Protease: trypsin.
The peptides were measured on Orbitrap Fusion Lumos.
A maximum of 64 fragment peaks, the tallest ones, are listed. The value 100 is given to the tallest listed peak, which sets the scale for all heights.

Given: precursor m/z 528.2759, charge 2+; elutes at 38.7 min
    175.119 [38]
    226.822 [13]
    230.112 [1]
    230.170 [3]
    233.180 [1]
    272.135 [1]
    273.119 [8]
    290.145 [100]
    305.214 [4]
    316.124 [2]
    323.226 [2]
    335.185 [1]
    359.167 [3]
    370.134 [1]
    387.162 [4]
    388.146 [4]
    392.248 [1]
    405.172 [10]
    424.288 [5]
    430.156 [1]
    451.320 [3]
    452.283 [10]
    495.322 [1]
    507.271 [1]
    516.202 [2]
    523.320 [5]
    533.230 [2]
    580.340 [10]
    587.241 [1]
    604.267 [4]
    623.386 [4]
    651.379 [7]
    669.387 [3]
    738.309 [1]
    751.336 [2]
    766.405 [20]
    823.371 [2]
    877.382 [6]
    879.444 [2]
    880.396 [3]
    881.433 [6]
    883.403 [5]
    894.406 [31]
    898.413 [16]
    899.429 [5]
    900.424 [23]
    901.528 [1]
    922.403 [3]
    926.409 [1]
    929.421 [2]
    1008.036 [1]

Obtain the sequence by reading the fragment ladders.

The precursor m/z of 528.2759 at charge 2+ translates to a neutral mass of 1054.537 Da.

y series | from C-terminus | start H2O + H+ (19.018):
y1 175.119: +156.101 = R
y2 290.145: +115.026 = D
y3 405.172: +115.027 = maybe D
y 533.230: +128.058 = a gap, perhaps Q, or A + G
y 604.267: +71.037 = A
Going from the last y ion to the whole peptide (MH+): 451.28 = F with the terminal +304.21

From a start of one proton (1.007), the b ions read from the N-terminal end:
b1 452.283: +451.276 = F with the terminal +304.21
b2 523.320: +71.037 = A
b3 580.340: +57.020 = G
b4 651.379: +71.039 = A
b5 766.405: +115.026 = maybe D
b6 881.433: +115.028 = D
Taking water and the last b ion from MH+ leaves 156.10 = R

Partial sequence: (tmtpro)-FAGA[115.026 Da]DR.

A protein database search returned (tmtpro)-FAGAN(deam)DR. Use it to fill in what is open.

Gap 115.026 -> N(deam) (115.027)
Whole peptide: calculated 1054.537 Da, measured 1054.537.

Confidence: 99%
Fragment ions:
y1	175.119
y2	290.145
y3	405.172
y5	533.230
y6	604.267
b1	452.283
b2	523.320
b3	580.340
b4	651.379
b5	766.405
b6	881.433
y2-H2O	272.135
y2-NH3	273.119
y3-H2O	387.162
y3-NH3	388.146
y5-NH3	516.202
y6-NH3	587.241
a1	424.288
a2	495.322
a4	623.386
whole tag	305.214